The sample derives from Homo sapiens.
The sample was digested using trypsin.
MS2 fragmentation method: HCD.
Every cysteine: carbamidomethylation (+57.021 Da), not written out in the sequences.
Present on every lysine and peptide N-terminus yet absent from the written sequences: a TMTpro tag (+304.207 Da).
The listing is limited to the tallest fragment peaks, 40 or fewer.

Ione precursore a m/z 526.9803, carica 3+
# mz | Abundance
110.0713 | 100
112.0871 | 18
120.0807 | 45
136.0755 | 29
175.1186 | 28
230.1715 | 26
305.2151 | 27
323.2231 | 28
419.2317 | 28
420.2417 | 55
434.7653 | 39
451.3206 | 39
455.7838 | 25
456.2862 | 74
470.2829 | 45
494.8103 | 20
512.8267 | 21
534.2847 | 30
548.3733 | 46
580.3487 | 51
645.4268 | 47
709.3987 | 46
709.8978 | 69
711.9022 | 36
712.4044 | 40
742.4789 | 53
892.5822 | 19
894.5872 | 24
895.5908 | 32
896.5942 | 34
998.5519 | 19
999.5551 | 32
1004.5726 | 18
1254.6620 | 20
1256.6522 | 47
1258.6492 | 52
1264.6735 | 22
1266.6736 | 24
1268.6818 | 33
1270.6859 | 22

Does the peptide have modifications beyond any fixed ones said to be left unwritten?
Yes. Modification entry: deamidation on N1.

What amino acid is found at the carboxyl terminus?
Residue: lysine (K).

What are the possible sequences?
N(deam)NFRPPPK
Reliability: 99%

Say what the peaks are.
420.24 b1, 742.48 y4, 580.35 y7^2, 645.43 y3, 548.37 y2, 120.08 imm. F, 451.32 y1, 534.28 b2, 419.23 b4^2, 305.22 whole tag, 112.09 imm. R-17

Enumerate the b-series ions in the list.
b1, b2 and b4.